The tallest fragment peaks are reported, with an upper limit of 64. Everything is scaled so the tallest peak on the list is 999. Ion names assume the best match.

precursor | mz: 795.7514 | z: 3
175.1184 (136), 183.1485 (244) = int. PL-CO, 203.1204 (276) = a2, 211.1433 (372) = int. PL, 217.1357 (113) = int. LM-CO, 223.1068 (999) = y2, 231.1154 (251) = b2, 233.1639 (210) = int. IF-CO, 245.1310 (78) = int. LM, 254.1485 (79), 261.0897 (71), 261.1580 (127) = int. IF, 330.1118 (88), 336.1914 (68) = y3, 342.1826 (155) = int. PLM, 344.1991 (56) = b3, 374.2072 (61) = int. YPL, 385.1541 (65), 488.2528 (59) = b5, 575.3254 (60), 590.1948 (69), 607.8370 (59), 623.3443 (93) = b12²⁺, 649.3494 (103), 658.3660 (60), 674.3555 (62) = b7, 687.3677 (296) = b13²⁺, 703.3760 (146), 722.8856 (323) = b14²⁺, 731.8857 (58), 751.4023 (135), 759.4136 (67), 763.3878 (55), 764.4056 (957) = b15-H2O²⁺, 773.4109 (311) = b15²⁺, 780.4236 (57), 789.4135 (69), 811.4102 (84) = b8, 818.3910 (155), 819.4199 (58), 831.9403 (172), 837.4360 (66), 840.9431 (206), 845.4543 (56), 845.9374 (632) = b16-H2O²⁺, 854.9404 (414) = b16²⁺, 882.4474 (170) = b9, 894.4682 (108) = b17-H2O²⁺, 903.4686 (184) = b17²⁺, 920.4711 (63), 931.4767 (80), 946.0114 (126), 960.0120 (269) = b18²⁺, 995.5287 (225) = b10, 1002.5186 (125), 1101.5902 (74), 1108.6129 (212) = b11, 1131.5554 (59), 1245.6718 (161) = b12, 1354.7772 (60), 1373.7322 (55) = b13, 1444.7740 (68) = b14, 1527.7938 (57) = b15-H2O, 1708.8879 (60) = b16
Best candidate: MVLGSVSHAILHQATYPLMIFG - 0.99
Mods: none
Mass error: -2.6 ppm
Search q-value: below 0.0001
Order taken from the database: M1-V2, G4-S5, V6-S7, F21-G22

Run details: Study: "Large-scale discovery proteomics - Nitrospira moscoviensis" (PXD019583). Sample from Nitrospira moscoviensis. Experimental condition: run type: fraction series; strain: M-1; genome: NZ_CP011801.1; material: cells; medium: NOB mineral salts medium with nitrite; setting: membrane bioreactor, steady state; extract: soluble protein fraction, high pH reversed-phase fractionated; fraction: high pH fraction 8. Enzyme: trypsin. Spectra from Q Exactive.